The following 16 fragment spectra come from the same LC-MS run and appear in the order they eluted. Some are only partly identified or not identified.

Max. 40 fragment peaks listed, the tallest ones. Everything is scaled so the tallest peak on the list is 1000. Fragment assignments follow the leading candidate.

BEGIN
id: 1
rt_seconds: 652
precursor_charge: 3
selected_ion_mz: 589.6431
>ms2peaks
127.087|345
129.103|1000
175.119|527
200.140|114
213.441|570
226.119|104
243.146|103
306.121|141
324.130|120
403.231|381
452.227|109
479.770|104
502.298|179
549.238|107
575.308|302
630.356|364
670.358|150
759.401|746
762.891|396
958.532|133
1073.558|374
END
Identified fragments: nothing assigned
Possible sequences: no reliable match

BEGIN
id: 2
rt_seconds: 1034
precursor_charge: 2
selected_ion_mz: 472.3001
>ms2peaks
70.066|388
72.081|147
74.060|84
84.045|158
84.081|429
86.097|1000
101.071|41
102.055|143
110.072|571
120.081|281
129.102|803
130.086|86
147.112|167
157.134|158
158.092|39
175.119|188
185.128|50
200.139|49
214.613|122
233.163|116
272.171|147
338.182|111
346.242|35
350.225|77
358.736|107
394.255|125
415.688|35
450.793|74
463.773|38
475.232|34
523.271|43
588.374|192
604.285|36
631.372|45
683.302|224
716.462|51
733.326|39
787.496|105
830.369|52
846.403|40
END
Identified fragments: nothing assigned
Possible sequences: no peptide assigned

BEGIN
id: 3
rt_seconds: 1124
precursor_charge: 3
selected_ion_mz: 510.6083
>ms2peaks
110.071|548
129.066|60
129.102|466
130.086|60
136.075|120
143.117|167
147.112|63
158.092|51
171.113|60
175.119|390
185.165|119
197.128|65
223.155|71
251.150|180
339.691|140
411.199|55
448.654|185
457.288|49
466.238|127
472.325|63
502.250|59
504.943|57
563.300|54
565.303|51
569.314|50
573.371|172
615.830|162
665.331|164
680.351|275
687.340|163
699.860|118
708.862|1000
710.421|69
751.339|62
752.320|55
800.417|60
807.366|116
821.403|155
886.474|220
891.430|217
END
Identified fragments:
* 708.862 = y13++
* 175.119 = y1
* 680.351 = y12++
* 886.474 = y8
* 143.117 = a2
* 615.830 = y11++
* 699.860 = y13-H2O++
* 171.113 = b2
* 565.303 = y10++
* 158.092 = y1-NH3
Possible sequences:
- IGETSRPATVQQSR, probability 0.85
Calculated monoisotopic mass: 1528.7958 Da; Error: +4.8 ppm; Intensity explained: 39%; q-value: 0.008; Source protein: C3H1-type domain-containing protein (DPMN_178369, A0A9D4ECP4); Position in protein: 1296-1309

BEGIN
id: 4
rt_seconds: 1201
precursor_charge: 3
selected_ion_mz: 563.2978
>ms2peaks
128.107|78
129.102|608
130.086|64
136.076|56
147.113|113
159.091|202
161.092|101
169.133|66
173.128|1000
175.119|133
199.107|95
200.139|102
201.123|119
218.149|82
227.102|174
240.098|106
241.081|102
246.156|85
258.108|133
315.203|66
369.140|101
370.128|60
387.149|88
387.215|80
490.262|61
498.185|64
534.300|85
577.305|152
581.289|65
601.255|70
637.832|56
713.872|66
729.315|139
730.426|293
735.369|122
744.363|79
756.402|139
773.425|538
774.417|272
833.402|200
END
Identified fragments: nothing assigned
Possible sequences: unidentified

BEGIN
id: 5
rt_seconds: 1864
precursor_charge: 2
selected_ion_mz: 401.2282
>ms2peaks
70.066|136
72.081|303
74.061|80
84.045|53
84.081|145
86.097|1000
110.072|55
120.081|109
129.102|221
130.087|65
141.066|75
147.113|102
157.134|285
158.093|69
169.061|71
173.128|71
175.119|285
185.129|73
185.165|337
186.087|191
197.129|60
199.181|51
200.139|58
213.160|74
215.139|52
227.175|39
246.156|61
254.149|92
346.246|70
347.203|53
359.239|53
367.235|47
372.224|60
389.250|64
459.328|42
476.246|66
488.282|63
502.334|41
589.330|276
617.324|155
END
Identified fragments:
* 86.097 = immonium L/I
* 175.119 = y1
* 157.134 = a2
* 617.324 = y5
* 185.129 = b2
* 158.093 = y1-NH3
* 488.282 = y4
* 246.156 = y2
* 84.045 = immonium E-H2O
Possible sequences:
- IAELEAR, probability 0.30
- TDTLVPR, probability 0.10
Different peptides fit this precursor.

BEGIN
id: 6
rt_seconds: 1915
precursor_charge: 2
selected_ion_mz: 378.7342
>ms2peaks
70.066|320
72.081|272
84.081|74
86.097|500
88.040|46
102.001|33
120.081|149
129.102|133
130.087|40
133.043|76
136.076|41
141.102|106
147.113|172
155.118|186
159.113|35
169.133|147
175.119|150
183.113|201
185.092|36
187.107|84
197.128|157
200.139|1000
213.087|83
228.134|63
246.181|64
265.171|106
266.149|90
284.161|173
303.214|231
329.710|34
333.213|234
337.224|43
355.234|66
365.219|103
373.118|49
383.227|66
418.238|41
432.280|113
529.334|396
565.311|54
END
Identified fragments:
* 200.139 = a2
* 86.097 = immonium L/I
* 529.334 = y5
* 70.066 = immonium P
* 72.081 = immonium V
* 333.213 = y3
* 284.161 = PVS internal
* 147.113 = y1
* 197.128 = PV internal
* 169.133 = PV-CO internal
* 129.102 = y1-H2O
* 432.280 = y4
* 265.171 = y5++
* 266.149 = PVS-H2O internal
* 187.107 = VS internal
* 84.081 = immonium K-NH3
* 383.227 = PVSV internal
* 246.181 = y2
* 228.134 = b2
* 130.087 = y1-NH3
* 159.113 = VS-CO internal
Possible sequences:
- NIPVSVK, probability 0.90
Calculated monoisotopic mass: 755.4541 Da; Error: -0.4 ppm; Intensity explained: 71%; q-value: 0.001; Source protein: Vitellogenin domain-containing protein (DPMN_192633, A0A9D4BFA6); Position in protein: 551-557

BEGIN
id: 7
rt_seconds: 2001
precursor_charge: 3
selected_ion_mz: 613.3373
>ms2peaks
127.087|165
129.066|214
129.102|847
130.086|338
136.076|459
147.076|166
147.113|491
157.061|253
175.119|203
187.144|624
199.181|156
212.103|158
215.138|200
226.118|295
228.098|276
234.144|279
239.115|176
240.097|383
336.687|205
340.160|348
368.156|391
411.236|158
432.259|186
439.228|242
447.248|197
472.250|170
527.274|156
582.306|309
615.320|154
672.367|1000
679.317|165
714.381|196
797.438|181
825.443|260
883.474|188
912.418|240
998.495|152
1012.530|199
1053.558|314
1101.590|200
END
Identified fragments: nothing assigned
Possible sequences: unassigned

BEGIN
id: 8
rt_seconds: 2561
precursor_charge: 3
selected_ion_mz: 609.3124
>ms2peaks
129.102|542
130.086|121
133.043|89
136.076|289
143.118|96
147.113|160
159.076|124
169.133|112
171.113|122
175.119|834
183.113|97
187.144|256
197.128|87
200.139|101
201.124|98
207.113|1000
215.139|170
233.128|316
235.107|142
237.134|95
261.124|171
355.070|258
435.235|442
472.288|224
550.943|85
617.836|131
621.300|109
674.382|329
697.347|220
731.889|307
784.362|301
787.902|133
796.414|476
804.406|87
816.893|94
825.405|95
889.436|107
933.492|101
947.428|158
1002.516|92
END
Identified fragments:
* 207.113 = a2
* 175.119 = y1
* 796.414 = y12++
* 674.382 = y10++
* 731.889 = y11++
* 136.076 = immonium Y
* 235.107 = b2
* 787.902 = y12-NH3++
* 617.836 = y9++
* 200.139 = y3-NH3++
Possible sequences:
- SFEDINQYREQIKR, probability 0.90
Calculated monoisotopic mass: 1824.9119 Da; Error: +1.9 ppm; Intensity explained: 43%; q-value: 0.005; Source protein: small monomeric GTPase (DPMN_009850, A0A9D4N0Y5); Position in protein: 89-102

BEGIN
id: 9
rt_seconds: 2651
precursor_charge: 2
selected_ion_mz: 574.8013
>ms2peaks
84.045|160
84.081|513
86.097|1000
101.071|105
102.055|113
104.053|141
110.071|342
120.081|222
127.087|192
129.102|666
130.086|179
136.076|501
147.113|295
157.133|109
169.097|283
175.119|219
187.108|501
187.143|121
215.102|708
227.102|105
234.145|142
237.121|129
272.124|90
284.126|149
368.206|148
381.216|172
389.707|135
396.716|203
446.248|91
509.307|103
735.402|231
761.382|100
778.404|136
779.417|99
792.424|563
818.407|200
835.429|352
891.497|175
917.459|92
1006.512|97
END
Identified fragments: nothing assigned
Possible sequences: unknown

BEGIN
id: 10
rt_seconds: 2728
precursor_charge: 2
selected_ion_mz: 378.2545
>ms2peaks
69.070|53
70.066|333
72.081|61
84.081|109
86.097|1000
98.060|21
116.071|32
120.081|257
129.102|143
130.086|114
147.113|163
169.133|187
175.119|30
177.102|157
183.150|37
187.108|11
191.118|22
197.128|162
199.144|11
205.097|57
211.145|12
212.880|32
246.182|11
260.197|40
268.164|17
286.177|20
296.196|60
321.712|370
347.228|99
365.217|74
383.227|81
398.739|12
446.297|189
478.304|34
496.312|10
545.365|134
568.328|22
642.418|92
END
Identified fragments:
* 86.097 = immonium L/I
* 321.712 = y6++
* 70.066 = immonium P
* 446.297 = y4
* 169.133 = PV-CO internal
* 147.113 = y1
* 197.128 = PV internal
* 129.102 = y1-H2O
* 545.365 = y5
* 130.086 = y1-NH3
* 84.081 = immonium K-NH3
* 347.228 = y3
* 642.418 = y6
* 383.227 = PVVS internal
* 72.081 = immonium V
* 296.196 = PVV internal
* 260.197 = y2
* 183.150 = a2
* 478.304 = b5-H2O
* 286.177 = VVS internal
* 268.164 = VVS-H2O internal
* 211.145 = b2
* 199.144 = VV internal
* 187.108 = VS internal
* 496.312 = b5
Possible sequences:
- IPVVSIK, probability 0.98
Calculated monoisotopic mass: 754.4953 Da; Error: -1.1 ppm; Intensity explained: 82%; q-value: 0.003; Source protein: PH domain-containing protein (DPMN_018331, A0A9D4NI70); Position in protein: 139-145

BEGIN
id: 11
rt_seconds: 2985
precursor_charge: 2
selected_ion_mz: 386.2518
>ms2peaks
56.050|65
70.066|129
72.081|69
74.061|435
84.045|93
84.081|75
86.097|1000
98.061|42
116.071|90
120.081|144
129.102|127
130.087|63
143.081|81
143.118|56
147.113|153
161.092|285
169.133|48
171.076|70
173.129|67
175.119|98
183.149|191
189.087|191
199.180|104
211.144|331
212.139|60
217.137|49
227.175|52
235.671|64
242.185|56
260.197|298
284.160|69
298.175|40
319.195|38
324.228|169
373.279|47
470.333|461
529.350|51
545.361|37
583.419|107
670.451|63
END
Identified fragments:
* 86.097 = immonium L/I
* 470.333 = y4
* 74.061 = a1
* 211.144 = LP internal
* 260.197 = y2
* 161.092 = a2
* 189.087 = b2
* 183.149 = LP-CO internal
* 324.228 = LPI internal
* 147.113 = y1
* 70.066 = immonium P
* 129.102 = y1-H2O
* 583.419 = y5
* 199.180 = IL-CO internal
* 84.081 = immonium K-NH3
* 171.076 = b2-H2O
* 284.160 = b3-H2O
* 235.671 = y4++
* 130.087 = y1-NH3
* 670.451 = y6
* 242.185 = y2-H2O
* 227.175 = IL internal
* 373.279 = y3
* 298.175 = SLP internal
Possible sequences:
- TSLPILK, probability 0.98
Calculated monoisotopic mass: 770.4902 Da; Error: -1.5 ppm; Intensity explained: 81%; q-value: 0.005; Source protein: Coronin (DPMN_056136, A0A9D4CR63); Position in protein: 69-75

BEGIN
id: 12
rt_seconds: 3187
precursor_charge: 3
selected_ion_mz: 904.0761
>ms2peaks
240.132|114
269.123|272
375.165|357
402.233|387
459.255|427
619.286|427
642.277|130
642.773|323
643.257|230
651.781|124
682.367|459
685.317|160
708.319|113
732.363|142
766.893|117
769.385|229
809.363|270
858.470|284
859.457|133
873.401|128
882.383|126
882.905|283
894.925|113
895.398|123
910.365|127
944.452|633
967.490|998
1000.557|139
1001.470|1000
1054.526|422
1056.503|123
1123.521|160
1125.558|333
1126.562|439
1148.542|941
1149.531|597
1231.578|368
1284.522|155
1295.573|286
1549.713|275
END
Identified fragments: nothing assigned
Possible sequences: unidentified

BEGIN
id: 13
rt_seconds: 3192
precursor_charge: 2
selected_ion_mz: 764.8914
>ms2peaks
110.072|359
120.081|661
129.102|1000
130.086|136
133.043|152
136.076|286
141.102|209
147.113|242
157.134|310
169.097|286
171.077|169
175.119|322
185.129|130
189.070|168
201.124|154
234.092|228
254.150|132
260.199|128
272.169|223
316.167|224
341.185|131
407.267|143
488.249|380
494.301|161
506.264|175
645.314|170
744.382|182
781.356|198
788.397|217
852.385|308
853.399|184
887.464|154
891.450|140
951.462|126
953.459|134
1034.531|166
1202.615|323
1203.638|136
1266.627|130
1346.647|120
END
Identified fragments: nothing assigned
Possible sequences: none found

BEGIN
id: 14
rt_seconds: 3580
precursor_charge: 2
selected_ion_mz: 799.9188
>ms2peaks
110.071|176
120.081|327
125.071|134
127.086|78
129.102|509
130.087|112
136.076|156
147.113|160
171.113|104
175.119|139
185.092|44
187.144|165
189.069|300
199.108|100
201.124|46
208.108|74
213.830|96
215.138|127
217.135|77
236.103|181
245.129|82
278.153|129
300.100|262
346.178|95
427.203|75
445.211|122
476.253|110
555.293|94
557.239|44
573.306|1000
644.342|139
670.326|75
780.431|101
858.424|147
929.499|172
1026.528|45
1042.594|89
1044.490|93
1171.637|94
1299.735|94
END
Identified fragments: nothing assigned
Possible sequences: no peptide assigned

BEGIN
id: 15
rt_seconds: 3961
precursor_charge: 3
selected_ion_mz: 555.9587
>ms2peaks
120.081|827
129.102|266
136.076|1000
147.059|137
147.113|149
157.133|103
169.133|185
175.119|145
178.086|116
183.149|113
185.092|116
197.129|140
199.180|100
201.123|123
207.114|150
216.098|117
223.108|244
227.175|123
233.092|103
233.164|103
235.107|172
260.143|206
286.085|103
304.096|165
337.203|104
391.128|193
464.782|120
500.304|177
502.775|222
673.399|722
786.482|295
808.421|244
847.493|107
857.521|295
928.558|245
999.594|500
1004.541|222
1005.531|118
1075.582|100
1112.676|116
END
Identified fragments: nothing assigned
Possible sequences: not identified

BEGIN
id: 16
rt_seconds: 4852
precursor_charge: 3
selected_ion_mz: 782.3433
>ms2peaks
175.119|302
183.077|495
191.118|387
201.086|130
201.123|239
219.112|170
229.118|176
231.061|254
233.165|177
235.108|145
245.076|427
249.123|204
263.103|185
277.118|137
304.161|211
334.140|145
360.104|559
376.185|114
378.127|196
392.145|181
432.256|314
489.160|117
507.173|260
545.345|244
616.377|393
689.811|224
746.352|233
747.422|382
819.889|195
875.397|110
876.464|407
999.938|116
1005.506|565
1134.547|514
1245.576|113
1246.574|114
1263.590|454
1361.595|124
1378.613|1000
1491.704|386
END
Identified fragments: nothing assigned
Possible sequences: unassigned

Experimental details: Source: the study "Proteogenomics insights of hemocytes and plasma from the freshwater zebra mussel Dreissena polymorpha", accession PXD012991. Origin (species): Dreissena polymorpha. Peptides were generated by digestion with trypsin. Which instrument? Q Exactive.